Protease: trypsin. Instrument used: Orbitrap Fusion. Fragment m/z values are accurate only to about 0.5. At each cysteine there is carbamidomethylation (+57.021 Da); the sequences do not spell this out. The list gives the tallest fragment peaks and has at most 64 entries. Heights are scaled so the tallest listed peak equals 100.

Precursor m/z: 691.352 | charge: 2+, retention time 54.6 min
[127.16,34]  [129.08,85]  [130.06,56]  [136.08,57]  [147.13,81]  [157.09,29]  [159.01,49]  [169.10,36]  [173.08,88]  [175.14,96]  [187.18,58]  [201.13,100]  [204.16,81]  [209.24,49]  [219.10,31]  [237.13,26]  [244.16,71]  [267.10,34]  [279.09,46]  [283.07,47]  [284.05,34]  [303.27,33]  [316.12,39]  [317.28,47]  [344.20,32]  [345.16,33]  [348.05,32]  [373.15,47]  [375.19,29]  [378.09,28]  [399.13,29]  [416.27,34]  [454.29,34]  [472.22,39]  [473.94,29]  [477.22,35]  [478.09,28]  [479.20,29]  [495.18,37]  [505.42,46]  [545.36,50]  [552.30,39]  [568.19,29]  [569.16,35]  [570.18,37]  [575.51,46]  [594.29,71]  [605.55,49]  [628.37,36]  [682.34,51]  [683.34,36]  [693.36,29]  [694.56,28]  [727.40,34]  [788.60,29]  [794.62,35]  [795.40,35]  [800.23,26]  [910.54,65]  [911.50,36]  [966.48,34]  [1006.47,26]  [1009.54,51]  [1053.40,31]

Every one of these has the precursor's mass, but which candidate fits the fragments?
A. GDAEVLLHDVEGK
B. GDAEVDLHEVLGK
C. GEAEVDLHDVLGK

Option B.

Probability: 0.99
Labelled peaks: {"y1 +K": 147.13, "y2 +G": 204.16, "y3 +L": 317.28, "y4 +V": 416.27, "y5 +E": 545.36, "y8 +DLH": 910.54, "y9 +V": 1009.54, "y9²⁺": 505.42, "y11²⁺ +AE": 605.55, "b2 +GD": 173.08, "b3 +A": 244.16, "b4 +E": 373.15, "b5 +V": 472.22, "b9": 966.48, "y1-H2O": 129.08, "y8 iso1": 911.50}